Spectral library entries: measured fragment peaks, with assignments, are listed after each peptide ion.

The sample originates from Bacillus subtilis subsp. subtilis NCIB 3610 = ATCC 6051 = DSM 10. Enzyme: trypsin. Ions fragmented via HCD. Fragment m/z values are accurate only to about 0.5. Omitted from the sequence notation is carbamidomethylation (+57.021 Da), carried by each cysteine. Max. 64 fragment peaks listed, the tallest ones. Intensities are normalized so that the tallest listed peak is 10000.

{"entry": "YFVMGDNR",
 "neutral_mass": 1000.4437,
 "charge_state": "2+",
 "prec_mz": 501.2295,
 "mz": [201.1,203.1,212.1,219.2,228.2,229.2,238.1,242.2,247.1,255.1,260.2,272.2,283.1,284.1,288.3,289.2,290.2,301.2,310.4,311.1,312.1,315.1,337.1,355.1,365.1,370.2,382.1,388.3,404.1,410.2,427.1,444.3,461.1,462.2,465.2,466.2,473.2,483.2,484.2,492.5,575.1,592.1,593.1,617.1,618.3,642.2,643.2,674.3,691.3,692.3,703.3,713.3,741.3,742.4,745.2,790.3,818.4,838.3,839.3,854.4,855.4,856.4,874.4,889.4],
 "rel_int": [417,416,307,541,225,229,237,285,379,289,403,854,10000,1110,439,5420,309,416,244,5068,729,493,255,260,238,227,228,231,415,910,365,360,2849,484,225,259,249,707,548,233,555,6304,1224,382,289,480,304,391,9048,1787,478,258,673,448,264,227,439,1383,696,223,261,233,422,351],
 "assignment": ["","","","","","","","","","","","y2-NH3","a2","","","y2","","","","b2","","","","","","","a3","","y3","b3","","","y4","y4 iso1","","","","","","","","y5","y5 iso1","","","","","","y6","y6 iso1","","b6","","","","","","y7","y7 iso1","","","","",""]}
Estimated confidence: 99%

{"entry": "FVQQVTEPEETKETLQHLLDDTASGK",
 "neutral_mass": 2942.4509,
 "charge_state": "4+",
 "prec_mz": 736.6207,
 "mz": [204.1,211.1,219.2,227.2,228.2,229.2,231.1,233.1,239.1,240.1,244.1,247.1,257.1,260.2,291.1,300.2,311.2,312.2,339.1,356.1,375.1,422.3,425.1,463.1,503.2,529.0,578.1,586.3,589.0,595.3,597.4,608.9,617.3,641.0,666.7,670.5,671.2,693.2,696.3,697.3,699.7,700.7,705.0,716.4,719.2,741.9,781.6,806.3,807.2,809.3,810.5,812.4,851.4,894.1,912.2,919.4,932.5,943.9,975.1,1032.3,1047.9,1056.6,1057.6,1172.2],
 "rel_int": [1763,1299,7588,1542,1277,1751,1548,1976,1375,2368,1310,2306,1861,1521,1570,2581,1256,1887,1447,2108,1981,1558,1869,1775,1478,2230,1643,1579,2203,2206,1302,1252,2997,1235,1998,1505,2263,1711,3639,1485,1198,2564,10000,2107,1533,2309,3653,2943,1362,3976,1986,1293,2088,1988,1421,2084,1489,3330,1778,1332,1285,4770,7505,1749],
 "assignment": ["y2","","a2","","","b2-H2O","","","","","","b2","","","y3","","","","","","b3","","","y5","b4","y10++","y6","","","","","","","","","","","y7","","","","","y19+++","","","","y21+++","y8","y8 iso1","","","","","","","y9","","y17++","","","","y10 or y19++","",""]}
Estimated confidence: 99%

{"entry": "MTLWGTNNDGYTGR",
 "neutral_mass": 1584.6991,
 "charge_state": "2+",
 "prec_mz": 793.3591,
 "mz": [205.2,215.1,217.2,228.2,232.1,233.1,240.1,242.1,244.2,245.2,258.1,272.1,293.1,294.1,300.2,302.1,328.1,329.2,333.2,346.2,356.1,357.1,359.1,369.1,373.2,376.2,385.1,387.2,407.1,442.2,464.3,472.1,473.2,482.2,490.3,496.2,500.1,504.1,508.2,519.0,532.1,533.1,553.1,589.2,590.2,601.4,603.1,603.8,612.0,621.0,629.3,647.1,668.1,775.2,776.3,782.2,896.2,897.4,997.4,998.2,1036.4,1037.4,1054.4,1055.5],
 "rel_int": [1624,6379,998,971,884,2181,833,620,1132,827,849,1836,598,1467,1875,886,6412,1181,2107,1258,658,1061,722,1833,943,767,638,1401,1311,690,865,769,628,1462,728,707,625,655,847,670,957,728,5118,633,618,676,609,662,1252,1124,866,658,1466,994,617,1345,1172,1075,1947,833,1209,1571,10000,3332],
 "assignment": ["","b2-H2O","","","y2","b2","","","","","","","","","","","b3-H2O","","y3","b3","","","","","","","","","","","","","","","","y4","","","","","b4","","y5","b5","","","","","","","","","y6","","","y7","y8","","y9","y9 iso1","y10-H2O","y10-NH3","y10","y10 iso1"]}
Estimated confidence: 99%